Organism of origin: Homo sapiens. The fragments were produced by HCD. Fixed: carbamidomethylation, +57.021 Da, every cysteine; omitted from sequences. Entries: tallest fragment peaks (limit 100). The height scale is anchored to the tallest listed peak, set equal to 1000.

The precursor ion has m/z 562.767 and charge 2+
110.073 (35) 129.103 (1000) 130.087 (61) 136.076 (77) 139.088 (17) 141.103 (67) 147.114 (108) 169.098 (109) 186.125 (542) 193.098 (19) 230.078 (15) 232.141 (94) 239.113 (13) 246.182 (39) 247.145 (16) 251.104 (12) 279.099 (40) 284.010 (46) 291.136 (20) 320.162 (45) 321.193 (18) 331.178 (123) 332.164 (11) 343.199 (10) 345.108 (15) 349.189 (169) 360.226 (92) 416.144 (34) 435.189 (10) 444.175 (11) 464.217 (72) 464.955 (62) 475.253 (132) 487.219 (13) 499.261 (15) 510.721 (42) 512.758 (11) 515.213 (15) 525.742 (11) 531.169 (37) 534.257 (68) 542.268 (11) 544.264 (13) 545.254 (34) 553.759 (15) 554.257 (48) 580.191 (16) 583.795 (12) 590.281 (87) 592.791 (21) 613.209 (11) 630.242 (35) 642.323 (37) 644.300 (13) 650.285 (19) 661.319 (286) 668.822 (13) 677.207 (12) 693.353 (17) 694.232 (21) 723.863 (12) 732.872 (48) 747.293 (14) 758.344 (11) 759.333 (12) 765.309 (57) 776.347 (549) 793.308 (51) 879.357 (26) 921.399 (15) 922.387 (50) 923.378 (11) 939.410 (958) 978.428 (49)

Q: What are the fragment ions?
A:
147.114 y(1) +K
246.182 y(2) +V
360.226 y(3) +N
475.253 y(4) +D
590.281 y(5) +D
661.319 y(6) +A
776.347 y(7) +D
939.410 y(8) +Y
534.257 y(9)^2 +K
186.125 b(2) +GK
349.189 b(3) +Y
464.217 b(4) +D
650.285 b(6) +AD
765.309 b(7) +D
879.357 b(8) +N
978.428 b(9) +V
129.103 y(1)-18
130.087 y(1)-17
343.199 y(3)-17
921.399 y(8)-18
922.387 y(8)-17
525.742 y(9)-17^2
169.098 b(2)-17
331.178 b(3)-18
332.164 b(3)-17
747.293 b(7)-18
321.193 a(3)
553.759 precursor-18^2
554.257 precursor-17^2
230.078 internal-DN
251.104 internal-YD-28
279.099 internal-YD
345.108 internal-DDN
416.144 internal-ADDN
444.175 internal-DDNV
136.076 Y immonium

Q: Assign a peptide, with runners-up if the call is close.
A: GKYDADDNVK [99%]

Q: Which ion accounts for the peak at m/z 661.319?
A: mz=661.319; ion=y(6); description=the last 6 residues (ADDNVK), charge 1+

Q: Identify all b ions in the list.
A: b2, b3, b4, b6, b7, b8 and b9.

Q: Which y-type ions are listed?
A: y1, y2, y3, y4, y5, y6, y7, y8 and y9.